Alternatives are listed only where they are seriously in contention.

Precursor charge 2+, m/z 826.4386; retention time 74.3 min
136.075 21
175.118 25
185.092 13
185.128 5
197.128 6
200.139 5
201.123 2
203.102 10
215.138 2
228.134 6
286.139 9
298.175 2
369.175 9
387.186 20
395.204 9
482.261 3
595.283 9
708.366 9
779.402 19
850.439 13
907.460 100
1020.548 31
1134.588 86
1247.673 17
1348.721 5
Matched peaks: 175.118 y1+ +R, 395.204 y3+ +YG, 595.283 y5+ +AE, 708.366 y6+ +L, 779.402 y7+ +A, 850.439 y8+ +A, 907.460 y9+ +G, 1020.548 y10+ +L, 1134.588 y11+ +N, 1247.673 y12+ +I, 1348.721 y13+ +T, 203.102 b2+ +TT, 185.092 b2-H2O+, 286.139 b3-H2O+, 387.186 b4-H2O+, 185.128 int. AL, 197.128 int. TI-H2O, 200.139 int. IN-CO, 215.138 int. TI, 228.134 int. IN, 136.075 Imm-Y
Top hit: TTTTINLGAALAEYGR
Confidence in the match: 99%
PTMs: none
Cleavages seen: 12 of 15
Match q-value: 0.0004
Measured neutral mass: 1650.863 Da
Order not fixed by the main ion series: A12-E13, Y14-G15

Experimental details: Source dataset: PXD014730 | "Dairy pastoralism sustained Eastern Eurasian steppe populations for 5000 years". Ancient dental calculus from individuals at archaeological sites in the Eastern Eurasian steppe was analysed by shotgun proteomics to detect dietary milk proteins. The aim was to date the onset of ruminant and horse dairying across about 5000 years. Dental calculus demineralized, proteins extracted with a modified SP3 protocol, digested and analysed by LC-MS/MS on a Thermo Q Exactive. Conditions of this sample: organism: Homo sapiens (ancient); material: dental calculus; extract: demineralized, SP3 protein extraction. For digestion, trypsin was used. The instrument used was Q Exactive.